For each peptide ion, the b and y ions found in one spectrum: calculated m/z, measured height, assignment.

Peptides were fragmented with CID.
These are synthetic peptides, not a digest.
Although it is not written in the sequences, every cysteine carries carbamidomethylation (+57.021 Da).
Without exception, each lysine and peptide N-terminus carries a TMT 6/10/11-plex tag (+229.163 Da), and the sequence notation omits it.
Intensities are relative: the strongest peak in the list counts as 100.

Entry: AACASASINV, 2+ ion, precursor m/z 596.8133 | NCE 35
Mz 232.129 | rel 43 | annotation y2
Mz 301.207 | rel 4 | annotation b1
Mz 345.213 | rel 12 | annotation y3
Mz 372.244 | rel 7 | annotation b2
Mz 432.245 | rel 12 | annotation y4
Mz 503.282 | rel 11 | annotation y5
Mz 532.275 | rel 14 | annotation b3
Mz 603.312 | rel 9 | annotation b4
Mz 661.352 | rel 5 | annotation y7
Mz 690.344 | rel 12 | annotation b5
Mz 761.381 | rel 32 | annotation b6
Mz 821.382 | rel 4 | annotation y8
Mz 848.413 | rel 29 | annotation b7
Mz 961.497 | rel 100 | annotation b8

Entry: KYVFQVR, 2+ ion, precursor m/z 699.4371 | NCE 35
Mz 274.187 | rel 3 | annotation y2
Mz 402.246 | rel 3 | annotation y3
Mz 498.818 | rel 12 | annotation b4 2+
Mz 549.314 | rel 32 | annotation y4
Mz 562.847 | rel 100 | annotation b5 2+
Mz 587.428 | rel 29 | annotation b1
Mz 612.381 | rel 77 | annotation b6 2+
Mz 648.383 | rel 12 | annotation y5
Mz 750.491 | rel 11 | annotation b2
Mz 811.446 | rel 32 | annotation y6
Mz 849.560 | rel 14 | annotation b3
Mz 996.628 | rel 12 | annotation b4
Mz 1124.687 | rel 30 | annotation b5
Mz 1223.755 | rel 46 | annotation b6

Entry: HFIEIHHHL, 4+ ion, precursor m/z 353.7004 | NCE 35
Mz 132.102 | rel 10 | annotation y1
Mz 184.118 | rel 22 | annotation b1 2+
Mz 203.614 | rel 6 | annotation y3 2+
Mz 257.652 | rel 11 | annotation b2 2+
Mz 262.473 | rel 1 | annotation y6 3+
Mz 269.161 | rel 8 | annotation y2
Mz 272.143 | rel 11 | annotation y4 2+
Mz 300.168 | rel 29 | annotation y7 3+
Mz 314.194 | rel 19 | annotation b3 2+
Mz 328.685 | rel 80 | annotation y5 2+
Mz 336.194 | rel 25 | annotation b6 3+
Mz 349.191 | rel 2 | annotation y8 3+
Mz 367.229 | rel 55 | annotation b1
Mz 378.716 | rel 76 | annotation b4 2+
Mz 381.880 | rel 10 | annotation b7 3+
Mz 393.206 | rel 34 | annotation y6 2+
Mz 406.220 | rel 22 | annotation y3
Mz 427.567 | rel 100 | annotation b8 3+
Mz 435.258 | rel 10 | annotation b5 2+
Mz 449.748 | rel 58 | annotation y7 2+
Mz 503.787 | rel 18 | annotation b6 2+
Mz 514.298 | rel 20 | annotation b2
Mz 523.283 | rel 20 | annotation y8 2+
Mz 543.279 | rel 7 | annotation y4
Mz 572.317 | rel 49 | annotation b7 2+
Mz 627.382 | rel 6 | annotation b3
Mz 656.363 | rel 3 | annotation y5
Mz 756.424 | rel 6 | annotation b4
Mz 785.405 | rel 1 | annotation y6
Mz 869.508 | rel 2 | annotation b5

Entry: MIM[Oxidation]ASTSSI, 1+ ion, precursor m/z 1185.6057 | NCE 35
Mz 361.211 | rel 17 | annotation b1
Mz 474.295 | rel 57 | annotation b2
Mz 494.246 | rel 2 | annotation y5
Mz 565.283 | rel 4 | annotation y6
Mz 621.330 | rel 42 | annotation b3
Mz 692.367 | rel 44 | annotation b4
Mz 712.318 | rel 5 | annotation y7
Mz 779.399 | rel 51 | annotation b5
Mz 825.402 | rel 11 | annotation y8
Mz 880.447 | rel 70 | annotation b6
Mz 967.479 | rel 100 | annotation b7
Mz 1054.511 | rel 98 | annotation b8